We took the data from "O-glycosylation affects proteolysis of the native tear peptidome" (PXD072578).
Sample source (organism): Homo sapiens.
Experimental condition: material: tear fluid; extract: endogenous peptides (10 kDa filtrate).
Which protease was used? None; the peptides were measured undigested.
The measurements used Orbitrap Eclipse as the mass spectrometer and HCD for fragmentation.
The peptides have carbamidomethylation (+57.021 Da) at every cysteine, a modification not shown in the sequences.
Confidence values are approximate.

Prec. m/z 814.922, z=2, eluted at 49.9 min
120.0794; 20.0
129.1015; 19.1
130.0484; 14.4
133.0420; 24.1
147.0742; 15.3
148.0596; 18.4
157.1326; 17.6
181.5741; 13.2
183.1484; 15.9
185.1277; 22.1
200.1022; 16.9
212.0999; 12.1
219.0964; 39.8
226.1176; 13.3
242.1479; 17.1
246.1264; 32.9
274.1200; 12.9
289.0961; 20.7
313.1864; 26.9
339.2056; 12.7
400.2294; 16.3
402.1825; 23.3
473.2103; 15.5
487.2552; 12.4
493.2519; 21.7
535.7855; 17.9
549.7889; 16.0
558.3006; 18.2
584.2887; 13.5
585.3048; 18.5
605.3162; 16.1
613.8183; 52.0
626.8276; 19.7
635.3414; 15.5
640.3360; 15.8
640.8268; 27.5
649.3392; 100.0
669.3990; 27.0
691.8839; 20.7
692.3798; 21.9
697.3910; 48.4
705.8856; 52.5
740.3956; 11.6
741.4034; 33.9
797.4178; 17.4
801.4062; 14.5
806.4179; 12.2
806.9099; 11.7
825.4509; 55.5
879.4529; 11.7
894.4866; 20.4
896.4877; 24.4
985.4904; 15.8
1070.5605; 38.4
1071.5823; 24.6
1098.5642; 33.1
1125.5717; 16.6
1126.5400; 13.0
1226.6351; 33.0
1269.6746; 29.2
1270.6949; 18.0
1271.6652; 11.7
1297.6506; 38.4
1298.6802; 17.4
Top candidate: KRDSPIQCIQAIAE [99%]
PTMs: only the fixed ones
Monoisotopic mass: 1627.8352 Da
Intensity explained: 65%
Backbone bonds with an ion: 10 of 13
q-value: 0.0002
Protein's organism: Homo sapiens
Precursor neutral mass: 1627.829 Da
Order taken from the database: K1-D3, P5-I6
Marked peaks: 130.05 y1-H2O, 133.04 imm(C(cam)), 148.06 y1, 157.13 int AI-CO, 185.13 int AI, 200.10 int QA, 219.10 y2, 242.15 int IQ, 246.13 int CI-CO, 274.12 int CI, 289.10 int QC, 313.19 int IQA, 400.23 b3, 402.18 int IQC, 487.26 b4, 493.25 b8^2, 549.79 b9^2, 605.32 b10-NH3^2, 613.82 b10^2, 640.34 b11-H2O^2, 640.83 b11-NH3^2, 649.34 b11^2, 669.40 a6, 697.39 b6, 705.89 b12^2, 741.40 b13^2, 806.42 prec-NH3^2, 825.45 b7, 985.49 b8, 1098.56 b9, 1125.57 y10-NH3, 1226.64 b10, 1269.67 a11, 1297.65 b11